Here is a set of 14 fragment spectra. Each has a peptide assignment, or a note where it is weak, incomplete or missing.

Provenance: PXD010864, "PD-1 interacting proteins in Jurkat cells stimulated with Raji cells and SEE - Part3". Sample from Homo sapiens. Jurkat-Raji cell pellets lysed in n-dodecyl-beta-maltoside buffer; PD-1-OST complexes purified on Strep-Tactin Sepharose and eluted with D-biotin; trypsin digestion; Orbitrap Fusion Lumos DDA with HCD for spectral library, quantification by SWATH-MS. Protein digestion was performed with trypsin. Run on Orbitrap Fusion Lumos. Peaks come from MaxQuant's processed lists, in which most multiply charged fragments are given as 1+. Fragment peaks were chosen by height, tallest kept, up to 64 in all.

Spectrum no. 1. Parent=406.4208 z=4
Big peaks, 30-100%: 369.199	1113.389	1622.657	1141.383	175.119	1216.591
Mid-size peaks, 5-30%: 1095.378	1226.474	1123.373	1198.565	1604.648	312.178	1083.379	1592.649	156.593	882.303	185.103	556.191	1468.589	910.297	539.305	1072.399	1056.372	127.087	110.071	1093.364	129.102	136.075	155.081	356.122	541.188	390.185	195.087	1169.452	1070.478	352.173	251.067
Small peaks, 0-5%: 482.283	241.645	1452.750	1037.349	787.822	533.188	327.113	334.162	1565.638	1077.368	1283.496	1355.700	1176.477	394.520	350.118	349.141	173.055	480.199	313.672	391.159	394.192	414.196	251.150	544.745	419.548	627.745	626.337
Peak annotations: y1 = 175.12, y2 = 312.18, y2++ = 156.59, y3 = 369.20, y3++ = 185.10, y4 = 482.28, y4++ = 241.65, y5 = 539.31, y6 = 626.34, y6++ = 313.67, y14 = 1468.59, y15 = 1565.64, b2 = 155.08, b9 = 910.30, b12 = 1141.38, y3-NH3 = 352.17, b12-H2O = 1123.37, a2 = 127.09, a9 = 882.30, a12 = 1113.39, p = 1622.66, int. GH = 195.09, Imm-H = 110.07, Imm-Y = 136.08
Proposed peptides:
#1 GPYESGSGHSSGLGHR plus a calcium ion in place of two protons (+37.947 Da), site not determined	90%

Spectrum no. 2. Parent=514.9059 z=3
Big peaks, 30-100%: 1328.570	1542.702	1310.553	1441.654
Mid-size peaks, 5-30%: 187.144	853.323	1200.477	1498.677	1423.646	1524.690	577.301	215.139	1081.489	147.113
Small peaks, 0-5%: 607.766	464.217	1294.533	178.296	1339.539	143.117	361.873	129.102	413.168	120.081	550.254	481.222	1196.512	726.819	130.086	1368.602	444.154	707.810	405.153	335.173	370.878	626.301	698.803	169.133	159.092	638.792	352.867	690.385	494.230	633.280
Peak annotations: y1 = 147.11, y3 = 335.17, y4 = 464.22, y5 = 577.30, y6 = 690.39, y9++ = 550.25, y10++ = 607.77, y11 = 1328.57, y12 = 1441.65, y12+++ = 481.22, b2 = 215.14, b7 = 853.32, y1-H2O = 129.10, y1-NH3 = 130.09, y9-H2O = 1081.49, y10-H2O = 1196.51, y11-H2O = 1310.55, y12-H2O = 1423.65, a2 = 187.14, p = 1542.70
Proposed peptides:
#1 TLNDELEIIEGMK with a calcium ion in place of two protons (+37.947 Da); the site is not settled	90%

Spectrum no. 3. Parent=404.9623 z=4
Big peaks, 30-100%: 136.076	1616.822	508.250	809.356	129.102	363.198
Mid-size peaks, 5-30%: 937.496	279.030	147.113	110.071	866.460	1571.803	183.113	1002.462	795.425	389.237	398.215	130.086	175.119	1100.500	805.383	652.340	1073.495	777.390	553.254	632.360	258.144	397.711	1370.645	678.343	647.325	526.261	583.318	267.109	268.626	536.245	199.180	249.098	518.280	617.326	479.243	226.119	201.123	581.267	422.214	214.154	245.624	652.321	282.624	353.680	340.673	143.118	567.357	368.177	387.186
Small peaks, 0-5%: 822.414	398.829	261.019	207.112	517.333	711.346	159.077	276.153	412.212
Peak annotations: y1 = 147.11, y2 = 276.15, y3 = 389.24, y4 = 517.33, y5 = 632.36, y6 = 795.43, y6++ = 398.22, y7 = 866.46, y8 = 937.50, b2 = 267.11, b4 = 581.27, b5++ = 340.67, b7 = 822.41, b9 = 1100.50, y1-H2O = 129.10, y1-NH3 = 130.09, y2-H2O = 258.14, b2-H2O = 249.10, b4-NH3++ = 282.62, b7-NH3 = 805.38, p = 1616.82, Imm-H = 110.07, Imm-Y = 136.08
Proposed peptides:
#1 HEEK[+57.0215]VAAYDKLEK	45%
#2 HEE[+57.0215]KVAAYDKLEK	25%
#3 something unlisted	30%

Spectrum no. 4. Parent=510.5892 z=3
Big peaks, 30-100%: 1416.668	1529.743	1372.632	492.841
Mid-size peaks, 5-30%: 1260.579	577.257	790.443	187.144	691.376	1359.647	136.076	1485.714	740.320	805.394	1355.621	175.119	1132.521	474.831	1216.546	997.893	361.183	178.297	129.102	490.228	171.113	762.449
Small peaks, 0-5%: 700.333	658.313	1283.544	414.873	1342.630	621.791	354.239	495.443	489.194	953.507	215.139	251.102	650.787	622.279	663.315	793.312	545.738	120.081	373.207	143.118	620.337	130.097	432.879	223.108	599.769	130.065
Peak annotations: none made
Proposed peptides: unassigned

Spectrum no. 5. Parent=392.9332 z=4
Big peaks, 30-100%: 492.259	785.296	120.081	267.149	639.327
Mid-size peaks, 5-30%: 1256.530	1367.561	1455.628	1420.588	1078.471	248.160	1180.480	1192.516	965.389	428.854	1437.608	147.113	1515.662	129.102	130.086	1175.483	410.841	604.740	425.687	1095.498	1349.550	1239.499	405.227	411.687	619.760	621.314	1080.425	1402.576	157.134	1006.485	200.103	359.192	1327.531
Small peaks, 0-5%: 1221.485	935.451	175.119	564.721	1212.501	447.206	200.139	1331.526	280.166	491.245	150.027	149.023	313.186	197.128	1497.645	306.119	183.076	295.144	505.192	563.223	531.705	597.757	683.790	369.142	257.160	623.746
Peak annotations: y1 = 147.11, y2 = 248.16, y4 = 491.25, y10 = 1256.53, y12 = 1455.63, b3 = 313.19, b9 = 1078.47, b10 = 1192.52, y1-H2O = 129.10, y1-NH3 = 130.09, y3-H2O = 359.19, y9-H2O++ = 563.22, y10-NH3 = 1239.50, y10-H2O++ = 619.76, y11-NH3 = 1367.56, y11-H2O++ = 683.79, y12-H2O = 1437.61, b10-NH3 = 1175.48, a2 = 157.13
Proposed peptides:
#1 IAQLEEQLDNETK and a calcium ion in place of two protons (+37.947 Da), position not fixed by the fragments	90%

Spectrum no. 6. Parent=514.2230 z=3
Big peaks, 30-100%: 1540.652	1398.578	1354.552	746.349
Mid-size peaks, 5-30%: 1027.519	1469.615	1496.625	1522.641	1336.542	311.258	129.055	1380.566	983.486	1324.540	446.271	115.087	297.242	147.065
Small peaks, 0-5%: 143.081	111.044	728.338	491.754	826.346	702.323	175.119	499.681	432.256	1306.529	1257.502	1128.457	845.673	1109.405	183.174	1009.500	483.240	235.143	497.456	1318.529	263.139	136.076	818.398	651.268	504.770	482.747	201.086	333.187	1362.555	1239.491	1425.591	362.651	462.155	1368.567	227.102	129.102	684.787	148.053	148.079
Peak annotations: none made
Proposed peptides: no confident match

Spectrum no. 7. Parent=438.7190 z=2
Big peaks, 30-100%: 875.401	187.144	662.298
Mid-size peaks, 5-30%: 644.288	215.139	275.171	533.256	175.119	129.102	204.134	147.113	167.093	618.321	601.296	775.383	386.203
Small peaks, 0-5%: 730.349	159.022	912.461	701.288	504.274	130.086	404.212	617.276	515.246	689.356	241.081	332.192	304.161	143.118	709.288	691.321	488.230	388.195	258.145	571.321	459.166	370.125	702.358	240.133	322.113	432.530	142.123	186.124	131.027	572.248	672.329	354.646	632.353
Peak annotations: y1 = 204.13, y2 = 275.17, y3 = 404.21, y4 = 533.26, y5 = 662.30, y6 = 775.38, y6++ = 388.20, b2 = 215.14, y1-H2O = 186.12, y2-NH3 = 258.15, y3-H2O = 386.20, y4-H2O = 515.25, y5-H2O = 644.29, a2 = 187.14
Proposed peptides:
#1 TLEEEAK[+57.0215]	25%
#2 something unlisted	75%

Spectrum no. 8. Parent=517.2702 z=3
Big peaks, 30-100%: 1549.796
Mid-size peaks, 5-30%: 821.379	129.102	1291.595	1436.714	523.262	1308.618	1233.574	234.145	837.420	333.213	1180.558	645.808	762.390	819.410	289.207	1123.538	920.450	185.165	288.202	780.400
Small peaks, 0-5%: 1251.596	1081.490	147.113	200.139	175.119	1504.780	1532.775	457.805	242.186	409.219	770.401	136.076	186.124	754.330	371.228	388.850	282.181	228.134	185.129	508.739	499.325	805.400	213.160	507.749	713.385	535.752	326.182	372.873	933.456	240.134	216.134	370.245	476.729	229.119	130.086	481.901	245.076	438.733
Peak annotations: y1 = 175.12, y3 = 409.22, y4 = 523.26, y5++ = 326.18, y6 = 837.42, y7++ = 476.73, y8 = 1081.49, y9 = 1180.56, y10 = 1308.62, y11 = 1436.71, b2 = 242.19, b3 = 370.25, b6 = 713.39, y6-H2O = 819.41, y10-NH3 = 1291.60, y10-H2O++ = 645.81, p = 1549.80
Proposed peptides:
#1 LKQVEDE[+57.0215]KNSFR	40%
#2 LKQVED[+57.0215]EKNSFR	30%
#3 something unlisted	30%

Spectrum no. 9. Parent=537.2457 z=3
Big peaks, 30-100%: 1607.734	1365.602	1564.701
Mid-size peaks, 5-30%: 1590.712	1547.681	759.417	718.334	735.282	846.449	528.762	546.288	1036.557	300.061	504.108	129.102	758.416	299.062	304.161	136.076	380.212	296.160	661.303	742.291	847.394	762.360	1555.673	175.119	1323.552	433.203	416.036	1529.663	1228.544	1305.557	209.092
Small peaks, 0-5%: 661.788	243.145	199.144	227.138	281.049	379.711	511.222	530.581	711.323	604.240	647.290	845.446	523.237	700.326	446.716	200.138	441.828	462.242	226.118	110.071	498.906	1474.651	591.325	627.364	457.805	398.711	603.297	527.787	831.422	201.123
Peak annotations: y1 = 175.12, y2 = 304.16, y3 = 433.20, y4 = 546.29, y6 = 762.36, b2 = 243.15, b5 = 604.24, b6 = 735.28, b2-NH3 = 226.12, Imm-H = 110.07
Proposed peptides:
#1 NKHEAMITDLEER + an aluminium ion in place of three protons (+23.958 Da) (site open)	40%
#2 something unlisted	60%

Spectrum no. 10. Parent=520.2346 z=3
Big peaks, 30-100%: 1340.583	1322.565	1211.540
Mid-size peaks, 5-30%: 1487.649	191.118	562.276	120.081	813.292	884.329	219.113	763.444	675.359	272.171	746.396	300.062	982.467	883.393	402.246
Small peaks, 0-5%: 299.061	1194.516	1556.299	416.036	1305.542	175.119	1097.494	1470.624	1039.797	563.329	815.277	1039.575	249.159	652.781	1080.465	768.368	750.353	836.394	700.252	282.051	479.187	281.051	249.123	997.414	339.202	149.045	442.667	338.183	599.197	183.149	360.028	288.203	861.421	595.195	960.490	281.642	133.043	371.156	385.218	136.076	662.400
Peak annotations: y1 = 175.12, y2 = 288.20, y3 = 402.25, y4 = 562.28, y4++ = 281.64, y5 = 675.36, y5++ = 338.18, y6 = 746.40, y7 = 861.42, y8 = 960.49, y9 = 1097.49, y10 = 1211.54, y11 = 1340.58, y12 = 1487.65, b2 = 219.11, b5 = 599.20, b7 = 813.29, b8 = 884.33, b9 = 997.41, y3-NH3 = 385.22, y9-NH3 = 1080.47, y10-NH3 = 1194.52, y11-H2O = 1322.57, y12-NH3 = 1470.62, a2 = 191.12, Imm-F = 120.08, Imm-C(cam) = 133.04
Proposed peptides:
#1 AFENDVDALC[+57.0215]NLR and a sodium ion in place of a proton (+21.982 Da), position not fixed by the fragments	90%

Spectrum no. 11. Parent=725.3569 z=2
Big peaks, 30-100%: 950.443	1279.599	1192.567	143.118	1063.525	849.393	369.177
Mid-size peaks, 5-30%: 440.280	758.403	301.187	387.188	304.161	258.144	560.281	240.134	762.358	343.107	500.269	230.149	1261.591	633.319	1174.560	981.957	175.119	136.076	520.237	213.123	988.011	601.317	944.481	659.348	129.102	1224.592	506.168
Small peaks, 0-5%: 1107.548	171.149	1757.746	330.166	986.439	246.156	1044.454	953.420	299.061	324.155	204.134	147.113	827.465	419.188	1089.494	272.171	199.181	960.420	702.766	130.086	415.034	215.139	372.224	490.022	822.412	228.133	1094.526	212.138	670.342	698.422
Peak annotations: y1 = 175.12, y2 = 304.16, y3 = 419.19, y4 = 520.24, y5 = 633.32, y6 = 762.36, y7 = 849.39, y8 = 950.44, y9 = 1063.53, y10 = 1192.57, y11 = 1279.60, b2 = 258.14, b3 = 387.19, b4 = 500.27, b5 = 601.32, y10-H2O = 1174.56, y11-H2O = 1261.59, b2-H2O = 240.13, b3-H2O = 369.18, b6-H2O = 670.34, a1 = 143.12, a2 = 230.15, int. LT = 215.14, int. SEL = 330.17
Proposed peptides:
#1 [+57.0215]-ISELTSELTDER	80%
#2 something unlisted	20%

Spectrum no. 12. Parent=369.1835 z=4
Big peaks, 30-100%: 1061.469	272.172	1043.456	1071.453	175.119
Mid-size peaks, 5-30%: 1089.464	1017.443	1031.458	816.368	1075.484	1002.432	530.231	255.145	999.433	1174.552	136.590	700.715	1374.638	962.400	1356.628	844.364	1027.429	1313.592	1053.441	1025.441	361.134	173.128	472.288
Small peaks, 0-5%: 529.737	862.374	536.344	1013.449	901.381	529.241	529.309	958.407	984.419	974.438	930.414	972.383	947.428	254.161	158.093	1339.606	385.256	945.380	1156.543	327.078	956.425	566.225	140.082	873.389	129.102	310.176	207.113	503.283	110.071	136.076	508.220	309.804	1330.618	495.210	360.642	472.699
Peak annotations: y1 = 175.12, y2 = 272.17, y2++ = 136.59, y3 = 385.26, y4 = 472.29, y5 = 529.31, y12 = 1374.64, b7 = 844.36, b9 = 1002.43, b10 = 1089.46, y1-NH3 = 158.09, y2-H2O = 254.16, y2-NH3 = 255.15, y12-H2O = 1356.63, b9-H2O = 984.42, b10-H2O = 1071.45, a7 = 816.37, a9 = 974.44, a10 = 1061.47, Imm-H = 110.07
Proposed peptides:
#1 VQQAELHTGSLPR with a calcium ion in place of two protons (+37.947 Da) (unlocalised)	90%

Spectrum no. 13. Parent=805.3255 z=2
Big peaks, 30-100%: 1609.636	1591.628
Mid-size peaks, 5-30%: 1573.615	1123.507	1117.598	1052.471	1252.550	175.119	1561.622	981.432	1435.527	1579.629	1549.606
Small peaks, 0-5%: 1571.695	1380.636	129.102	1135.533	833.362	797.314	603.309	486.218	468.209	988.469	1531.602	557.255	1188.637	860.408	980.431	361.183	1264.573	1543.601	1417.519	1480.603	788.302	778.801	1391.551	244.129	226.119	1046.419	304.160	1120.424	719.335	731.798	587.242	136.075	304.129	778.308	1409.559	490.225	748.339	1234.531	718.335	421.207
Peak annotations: y1 = 175.12, y2 = 304.16, y3 = 361.18, y4 = 490.23, y11 = 1409.56, y12 = 1480.60, b9 = 1120.42, b12 = 1435.53, y5-NH3 = 587.24, y11-H2O = 1391.55, y12-H2O++ = 731.80, b12-H2O = 1417.52, p = 1609.64, Imm-Y = 136.08
Proposed peptides:
#1 EASFEYLQNEGER and a calcium ion in place of two protons (+37.947 Da), position not fixed by the fragments	40%
#2 something unlisted	60%

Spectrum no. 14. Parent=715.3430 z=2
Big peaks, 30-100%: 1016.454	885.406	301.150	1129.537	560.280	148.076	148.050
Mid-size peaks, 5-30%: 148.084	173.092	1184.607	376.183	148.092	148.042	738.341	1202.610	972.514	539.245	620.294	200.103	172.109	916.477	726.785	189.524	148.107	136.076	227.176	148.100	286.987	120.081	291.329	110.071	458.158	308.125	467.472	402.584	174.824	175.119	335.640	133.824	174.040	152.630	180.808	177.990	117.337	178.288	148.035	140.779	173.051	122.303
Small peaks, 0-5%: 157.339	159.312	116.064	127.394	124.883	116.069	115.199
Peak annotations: y3 = 376.18, y4 = 539.25, y6 = 738.34, y7 = 885.41, y8 = 1016.45, y9 = 1129.54, b2 = 173.09, b3 = 301.15, y10-H2O++ = 620.29, int. AQ-CO = 172.11, int. AQ = 200.10, Imm-F = 120.08, Imm-Y = 136.08
Proposed peptides:
#1 TAQIMFQAYGD[+57.0215]K	65%
#2 TAQIMFQAYGDK[+57.0215]	5%
#3 something unlisted	30%